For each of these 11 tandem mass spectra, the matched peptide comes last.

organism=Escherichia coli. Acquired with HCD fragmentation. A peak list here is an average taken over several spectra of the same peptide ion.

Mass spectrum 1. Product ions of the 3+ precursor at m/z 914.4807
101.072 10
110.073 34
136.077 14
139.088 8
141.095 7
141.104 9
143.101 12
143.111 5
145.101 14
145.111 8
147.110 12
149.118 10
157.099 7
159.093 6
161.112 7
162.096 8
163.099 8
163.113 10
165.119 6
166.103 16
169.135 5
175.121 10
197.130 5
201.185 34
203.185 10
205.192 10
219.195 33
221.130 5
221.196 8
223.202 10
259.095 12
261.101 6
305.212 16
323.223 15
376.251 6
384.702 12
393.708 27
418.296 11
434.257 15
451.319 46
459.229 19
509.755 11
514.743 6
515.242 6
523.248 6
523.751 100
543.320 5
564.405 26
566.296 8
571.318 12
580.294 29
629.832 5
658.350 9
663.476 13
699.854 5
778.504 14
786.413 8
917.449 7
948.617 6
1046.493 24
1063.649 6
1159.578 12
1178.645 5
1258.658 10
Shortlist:
* (itraq8)-EHSQMEIVGTFDDGLDVLK(itraq8) (prob. 0.99)
Identified fragments:
* 523.751 = b6²⁺
* 451.319 = y1
* 110.073 = immonium H
* 580.294 = b7²⁺
* 393.708 = b4²⁺
* 564.405 = y2
* 1046.493 = b6
* 459.229 = b5²⁺
* 305.212 = whole tag
* 434.257 = b1
* 778.504 = y4
* 663.476 = y3
* 1159.578 = b7
* 384.702 = b4-H2O²⁺
* 571.318 = b2
* 101.072 = immonium Q
* 1258.658 = b8
* 658.350 = b3
* 786.413 = b4
* 157.099 = internal VG
* 917.449 = b5
* 948.617 = y6
* 515.242 = b6-NH3²⁺
* 514.743 = b6-H2O²⁺
* 629.832 = b8²⁺
* 543.320 = a2
* 699.854 = b10-H2O²⁺

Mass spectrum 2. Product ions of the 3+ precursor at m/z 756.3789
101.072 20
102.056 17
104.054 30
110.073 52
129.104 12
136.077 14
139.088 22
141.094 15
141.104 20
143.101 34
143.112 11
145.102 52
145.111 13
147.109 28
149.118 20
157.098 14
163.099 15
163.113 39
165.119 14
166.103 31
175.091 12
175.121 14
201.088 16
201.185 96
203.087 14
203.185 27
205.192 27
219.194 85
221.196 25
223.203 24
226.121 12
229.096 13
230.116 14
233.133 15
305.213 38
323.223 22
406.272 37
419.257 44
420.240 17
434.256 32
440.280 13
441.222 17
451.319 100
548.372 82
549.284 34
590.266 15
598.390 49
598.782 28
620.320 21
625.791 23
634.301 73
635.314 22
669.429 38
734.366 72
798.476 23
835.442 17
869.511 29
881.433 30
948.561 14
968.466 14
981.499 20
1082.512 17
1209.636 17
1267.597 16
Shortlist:
* (itraq8)-EDANFSNNAMAEAFK(itraq8) (prob. 0.99)
Identified fragments:
* 451.319 = y1
* 734.366 = b4
* 598.390 = y2
* 669.429 = y3
* 305.213 = whole tag
* 549.284 = b2
* 434.256 = b1
* 881.433 = b5
* 104.054 = immonium M
* 869.511 = y5
* 798.476 = y4
* 620.320 = b3
* 1082.512 = b7
* 102.056 = immonium E
* 1267.597 = b9
* 968.466 = b6

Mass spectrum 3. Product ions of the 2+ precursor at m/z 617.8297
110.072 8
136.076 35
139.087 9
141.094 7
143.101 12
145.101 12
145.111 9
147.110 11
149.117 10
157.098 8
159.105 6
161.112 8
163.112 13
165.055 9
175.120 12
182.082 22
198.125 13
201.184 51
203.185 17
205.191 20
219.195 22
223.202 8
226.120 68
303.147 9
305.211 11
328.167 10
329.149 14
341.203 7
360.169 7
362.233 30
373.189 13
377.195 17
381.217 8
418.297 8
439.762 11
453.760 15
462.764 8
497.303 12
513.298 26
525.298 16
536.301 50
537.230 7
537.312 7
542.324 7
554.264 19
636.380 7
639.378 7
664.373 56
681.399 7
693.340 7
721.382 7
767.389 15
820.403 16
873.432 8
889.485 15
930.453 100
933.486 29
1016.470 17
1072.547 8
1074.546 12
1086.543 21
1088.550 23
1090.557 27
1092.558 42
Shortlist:
* (itraq8)-GYRPQFY (prob. 0.99)
Identified fragments:
* 664.373 = b3-NH3
* 136.076 = immonium Y
* 362.233 = b1
* 182.082 = y1
* 554.264 = y4
* 525.298 = b2
* 453.760 = b5²⁺
* 889.485 = b5-NH3
* 329.149 = y2
* 373.189 = internal PQF
* 497.303 = a2
* 305.211 = whole tag
* 381.217 = b4-NH3²⁺
* 873.432 = y6
* 681.399 = b3
* 693.340 = y5-NH3
* 537.230 = y4-NH3

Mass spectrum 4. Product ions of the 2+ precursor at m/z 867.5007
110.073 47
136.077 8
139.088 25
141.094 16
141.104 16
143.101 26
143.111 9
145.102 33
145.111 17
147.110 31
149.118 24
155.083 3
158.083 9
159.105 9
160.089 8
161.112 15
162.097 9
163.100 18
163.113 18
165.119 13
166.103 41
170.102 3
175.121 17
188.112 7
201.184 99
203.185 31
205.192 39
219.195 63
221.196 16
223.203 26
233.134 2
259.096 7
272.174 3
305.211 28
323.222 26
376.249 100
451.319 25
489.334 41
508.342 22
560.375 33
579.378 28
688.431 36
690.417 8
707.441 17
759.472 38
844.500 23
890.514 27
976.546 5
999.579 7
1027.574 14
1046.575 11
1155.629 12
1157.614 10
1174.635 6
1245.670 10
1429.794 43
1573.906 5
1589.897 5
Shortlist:
* (itraq8)-ALAQAMHQAGK(itraq8) (prob. 0.99)
Identified fragments:
* 376.249 = b1
* 110.073 = immonium H
* 489.334 = b2
* 759.472 = b5
* 688.431 = b4
* 560.375 = b3
* 579.378 = y3
* 305.211 = whole tag
* 890.514 = b6
* 451.319 = y1
* 844.500 = y5
* 508.342 = y2
* 707.441 = y4
* 1027.574 = b7
* 1155.629 = b8
* 1046.575 = y7
* 1245.670 = y9
* 1157.614 = y8-NH3
* 690.417 = y4-NH3
* 999.579 = a7
* 1174.635 = y8

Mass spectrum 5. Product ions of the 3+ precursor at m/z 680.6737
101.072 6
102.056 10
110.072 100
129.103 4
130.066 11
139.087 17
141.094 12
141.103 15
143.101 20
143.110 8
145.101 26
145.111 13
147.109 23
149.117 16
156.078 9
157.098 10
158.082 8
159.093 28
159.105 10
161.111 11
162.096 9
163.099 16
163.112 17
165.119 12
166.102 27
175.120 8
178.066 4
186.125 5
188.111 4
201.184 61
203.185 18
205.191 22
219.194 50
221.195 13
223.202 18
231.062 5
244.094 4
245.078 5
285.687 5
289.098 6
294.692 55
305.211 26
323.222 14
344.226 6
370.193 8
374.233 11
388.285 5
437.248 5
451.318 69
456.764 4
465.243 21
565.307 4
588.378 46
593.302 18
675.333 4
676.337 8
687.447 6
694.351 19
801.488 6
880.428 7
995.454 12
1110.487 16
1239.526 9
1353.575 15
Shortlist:
* (itraq8)-C(cam)QTWDDENVHK(itraq8) (prob. 0.99)
Identified fragments:
* 110.072 = immonium H
* 451.318 = y1
* 294.692 = y2²⁺
* 588.378 = y2
* 159.093 = immonium W
* 305.211 = whole tag
* 465.243 = b1
* 694.351 = b3
* 593.302 = b2
* 1110.487 = b6
* 1353.575 = b8
* 995.454 = b5
* 102.056 = immonium E
* 1239.526 = b7
* 676.337 = b3-H2O
* 880.428 = b4
* 687.447 = y3
* 801.488 = y4
* 344.226 = y3²⁺
* 101.072 = immonium Q
* 245.078 = internal DE
* 231.062 = internal DD
* 437.248 = a1
* 565.307 = a2
* 456.764 = y5-H2O²⁺
* 244.094 = internal EN

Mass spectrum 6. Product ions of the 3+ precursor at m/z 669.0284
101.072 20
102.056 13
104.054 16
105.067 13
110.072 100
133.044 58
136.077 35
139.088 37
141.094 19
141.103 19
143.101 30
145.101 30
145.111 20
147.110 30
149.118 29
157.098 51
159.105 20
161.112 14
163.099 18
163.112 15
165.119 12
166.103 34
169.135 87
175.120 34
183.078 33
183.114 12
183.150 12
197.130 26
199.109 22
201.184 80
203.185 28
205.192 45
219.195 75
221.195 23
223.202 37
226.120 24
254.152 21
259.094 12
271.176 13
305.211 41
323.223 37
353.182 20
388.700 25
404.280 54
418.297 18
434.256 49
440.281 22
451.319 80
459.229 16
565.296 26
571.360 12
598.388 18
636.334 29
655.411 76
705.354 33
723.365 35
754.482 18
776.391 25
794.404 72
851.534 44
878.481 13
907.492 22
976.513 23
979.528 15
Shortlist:
* (itraq8)-EMASALSC(cam)PVGFK(itraq8) (prob. 0.99)
Identified fragments:
* 451.319 = y1
* 655.411 = y3
* 794.404 = b5
* 133.044 = immonium C(cam)
* 434.256 = b1
* 851.534 = y5
* 305.211 = whole tag
* 723.365 = b4
* 705.354 = b4-H2O
* 636.334 = b3
* 565.296 = b2
* 776.391 = b5-H2O
* 976.513 = b7-H2O
* 907.492 = b6
* 254.152 = internal PVG
* 598.388 = y2
* 754.482 = y4
* 104.054 = immonium M
* 102.056 = immonium E

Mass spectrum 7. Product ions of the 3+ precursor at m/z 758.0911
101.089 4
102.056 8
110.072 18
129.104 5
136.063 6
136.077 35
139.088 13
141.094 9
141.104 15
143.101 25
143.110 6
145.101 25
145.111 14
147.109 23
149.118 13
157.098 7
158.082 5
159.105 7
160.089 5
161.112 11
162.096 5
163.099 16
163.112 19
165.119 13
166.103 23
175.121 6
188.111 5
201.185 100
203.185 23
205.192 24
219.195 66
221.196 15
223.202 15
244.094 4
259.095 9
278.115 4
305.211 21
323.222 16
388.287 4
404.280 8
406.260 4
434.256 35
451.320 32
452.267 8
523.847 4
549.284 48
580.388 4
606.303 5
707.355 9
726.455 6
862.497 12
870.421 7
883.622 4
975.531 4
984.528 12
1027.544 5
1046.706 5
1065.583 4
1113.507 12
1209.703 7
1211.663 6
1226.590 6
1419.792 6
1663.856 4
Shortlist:
* (itraq8)-EN(deam)GTYNEIYK(itraq8)K(itraq8) (prob. 0.99)
Identified fragments:
* 549.284 = b2
* 434.256 = b1
* 136.077 = immonium Y
* 451.320 = y1
* 305.211 = whole tag
* 1113.507 = b7
* 862.497 = y9²⁺
* 707.355 = b4
* 102.056 = immonium E
* 870.421 = b5
* 1226.590 = b8
* 606.303 = b3
* 523.847 = y3²⁺
* 580.388 = y4²⁺
* 406.260 = a1
* 883.622 = y2

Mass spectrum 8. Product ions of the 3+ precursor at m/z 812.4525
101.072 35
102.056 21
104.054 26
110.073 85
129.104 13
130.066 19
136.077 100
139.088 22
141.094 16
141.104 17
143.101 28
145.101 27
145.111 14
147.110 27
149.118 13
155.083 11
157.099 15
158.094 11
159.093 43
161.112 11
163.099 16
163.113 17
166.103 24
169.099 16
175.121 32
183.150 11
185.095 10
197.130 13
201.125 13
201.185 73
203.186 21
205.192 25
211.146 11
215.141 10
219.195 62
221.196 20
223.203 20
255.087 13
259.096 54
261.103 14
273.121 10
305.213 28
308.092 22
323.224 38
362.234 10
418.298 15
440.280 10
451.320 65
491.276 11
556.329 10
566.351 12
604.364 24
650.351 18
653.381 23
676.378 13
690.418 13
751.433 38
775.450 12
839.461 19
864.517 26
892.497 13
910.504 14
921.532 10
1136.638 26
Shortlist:
* (itraq8)-GELFIGSQYLLAWSDK(itraq8) (prob. 0.99)
Identified fragments:
* 136.077 = immonium Y
* 451.320 = y1
* 159.093 = immonium W
* 751.433 = b4
* 101.072 = immonium Q
* 305.213 = whole tag
* 864.517 = b5
* 1136.638 = b8
* 604.364 = b3
* 653.381 = y3
* 102.056 = immonium E
* 839.461 = y4
* 910.504 = y5
* 892.497 = y5-H2O
* 566.351 = y2
* 491.276 = b2
* 921.532 = b6
* 362.234 = b1
* 273.121 = internal GSQ

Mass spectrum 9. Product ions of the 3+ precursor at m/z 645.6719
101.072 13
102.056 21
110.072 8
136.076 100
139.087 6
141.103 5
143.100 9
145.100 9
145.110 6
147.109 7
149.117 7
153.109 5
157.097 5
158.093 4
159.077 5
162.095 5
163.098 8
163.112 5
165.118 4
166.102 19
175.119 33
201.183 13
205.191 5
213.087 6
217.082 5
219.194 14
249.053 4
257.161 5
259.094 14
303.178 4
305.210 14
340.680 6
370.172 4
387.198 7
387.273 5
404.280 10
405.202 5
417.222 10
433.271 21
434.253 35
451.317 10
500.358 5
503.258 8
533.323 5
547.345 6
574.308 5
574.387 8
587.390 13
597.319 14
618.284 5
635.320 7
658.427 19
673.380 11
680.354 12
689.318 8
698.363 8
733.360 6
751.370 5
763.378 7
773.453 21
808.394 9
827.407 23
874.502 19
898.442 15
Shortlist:
* (itraq8)-EYTEAYTN(deam)ASLIVR (prob. 0.99)
Identified fragments:
* 136.076 = immonium Y
* 434.253 = b1
* 175.119 = y1
* 827.407 = b4
* 773.453 = y7
* 102.056 = immonium E
* 874.502 = y8
* 658.427 = y6
* 898.442 = b5
* 305.210 = whole tag
* 597.319 = b2
* 587.390 = y5
* 680.354 = b3-H2O
* 698.363 = b3
* 751.370 = y13²⁺
* 217.082 = internal TN(deam)
* 387.273 = y3
* 159.077 = internal AS
* 500.358 = y4
* 257.161 = y2-NH3
* 158.093 = y1-NH3

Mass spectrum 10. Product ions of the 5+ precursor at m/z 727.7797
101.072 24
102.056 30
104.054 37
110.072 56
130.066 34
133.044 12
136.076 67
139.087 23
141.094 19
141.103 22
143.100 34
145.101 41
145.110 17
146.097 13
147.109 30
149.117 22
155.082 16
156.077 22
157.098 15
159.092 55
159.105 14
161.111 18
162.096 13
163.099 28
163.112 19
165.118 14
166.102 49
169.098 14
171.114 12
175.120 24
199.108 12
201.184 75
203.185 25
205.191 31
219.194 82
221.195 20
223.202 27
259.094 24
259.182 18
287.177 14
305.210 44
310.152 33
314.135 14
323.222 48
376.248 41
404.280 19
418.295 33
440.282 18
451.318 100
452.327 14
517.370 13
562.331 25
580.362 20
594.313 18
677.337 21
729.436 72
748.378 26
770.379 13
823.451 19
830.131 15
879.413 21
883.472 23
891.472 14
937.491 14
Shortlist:
* (itraq8)-AWFNNVETK(itraq8)PGQGFPTDWENQEK(itraq8) (prob. 0.90)
Identified fragments:
* 451.318 = y1
* 159.092 = immonium W
* 305.210 = whole tag
* 376.248 = b1
* 102.056 = immonium E
* 562.331 = b2
* 101.072 = immonium Q
* 677.337 = y8²⁺
* 580.362 = y2
* 823.451 = b4
* 937.491 = b5
* 452.327 = y1+i

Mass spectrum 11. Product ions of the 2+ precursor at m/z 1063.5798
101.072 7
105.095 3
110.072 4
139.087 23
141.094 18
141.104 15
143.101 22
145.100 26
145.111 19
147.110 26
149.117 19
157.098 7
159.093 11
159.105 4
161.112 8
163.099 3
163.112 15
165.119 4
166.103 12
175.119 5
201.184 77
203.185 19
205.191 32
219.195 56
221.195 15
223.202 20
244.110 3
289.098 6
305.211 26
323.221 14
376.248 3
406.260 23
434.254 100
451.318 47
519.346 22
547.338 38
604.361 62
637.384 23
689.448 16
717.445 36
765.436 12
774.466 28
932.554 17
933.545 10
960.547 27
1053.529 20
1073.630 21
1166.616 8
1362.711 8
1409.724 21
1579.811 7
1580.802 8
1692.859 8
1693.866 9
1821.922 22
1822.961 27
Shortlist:
* (itraq8)-ELGIGWIC(cam)QQGEK(itraq8) (prob. 0.99)
Identified fragments:
* 434.254 = b1
* 604.361 = b3
* 451.318 = y1
* 547.338 = b2
* 717.445 = b4
* 774.466 = b5
* 960.547 = b6
* 305.211 = whole tag
* 637.384 = y3
* 406.260 = a1
* 519.346 = a2
* 1073.630 = b7
* 1409.724 = y9
* 1053.529 = y6
* 932.554 = a6
* 689.448 = a4
* 765.436 = y4
* 159.093 = immonium W
* 933.545 = a6+i
* 1166.616 = y7
* 1580.802 = y11+i
* 101.072 = immonium Q
* 1579.811 = y11
* 289.098 = internal C(cam)Q
* 244.110 = internal GW